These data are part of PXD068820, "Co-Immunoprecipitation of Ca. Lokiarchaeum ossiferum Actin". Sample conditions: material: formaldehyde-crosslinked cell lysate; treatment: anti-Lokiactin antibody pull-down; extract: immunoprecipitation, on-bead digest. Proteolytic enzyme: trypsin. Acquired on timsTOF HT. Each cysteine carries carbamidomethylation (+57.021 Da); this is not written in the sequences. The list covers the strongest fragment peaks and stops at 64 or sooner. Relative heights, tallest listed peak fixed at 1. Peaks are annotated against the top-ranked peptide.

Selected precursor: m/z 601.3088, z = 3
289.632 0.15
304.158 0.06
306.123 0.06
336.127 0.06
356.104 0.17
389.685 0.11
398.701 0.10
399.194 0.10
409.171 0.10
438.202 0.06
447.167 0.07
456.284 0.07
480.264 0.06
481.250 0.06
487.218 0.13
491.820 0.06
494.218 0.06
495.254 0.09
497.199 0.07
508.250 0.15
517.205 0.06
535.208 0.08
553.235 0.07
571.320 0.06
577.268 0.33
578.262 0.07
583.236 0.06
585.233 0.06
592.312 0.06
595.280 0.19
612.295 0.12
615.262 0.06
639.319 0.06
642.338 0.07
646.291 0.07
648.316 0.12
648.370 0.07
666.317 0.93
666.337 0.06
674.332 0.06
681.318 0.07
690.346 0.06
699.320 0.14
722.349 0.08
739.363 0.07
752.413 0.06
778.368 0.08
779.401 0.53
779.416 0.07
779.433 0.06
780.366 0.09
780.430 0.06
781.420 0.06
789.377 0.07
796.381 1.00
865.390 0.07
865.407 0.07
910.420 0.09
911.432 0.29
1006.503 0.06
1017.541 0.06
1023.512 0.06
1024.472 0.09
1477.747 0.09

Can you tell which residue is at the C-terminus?
K (lysine).

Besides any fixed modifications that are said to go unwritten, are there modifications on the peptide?
No, none.

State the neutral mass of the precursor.
1800.905 Da, calculated as (m/z − 1.00728) × 3.

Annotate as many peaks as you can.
{"y5+": 612.295, "y6+": 699.320, "y7+": 796.381, "y8+": 910.420, "y9+": 1023.512, "b5+": 508.250, "b6+": 595.280, "b7+": 666.317, "b8+": 779.401, "y4-NH3+": 494.218, "y6-H2O+": 681.318, "y7-H2O+": 778.368, "y7-H2O++": 389.685, "y12-NH3++": 639.319, "b3-H2O+": 306.123, "b6-H2O+": 577.268, "b7-H2O+": 648.316, "b10-NH3++": 495.254}

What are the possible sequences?
HADAISALLNPSTNSYK
How sure: firm

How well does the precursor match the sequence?
Calc. m/z 601.3075, error +2.2 ppm.

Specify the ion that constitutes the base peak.
The ion y7+ accounts for m/z 796.381: the last 7 residues (PSTNSYK), charge 1+.

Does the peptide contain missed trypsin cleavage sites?
Zero missed sites.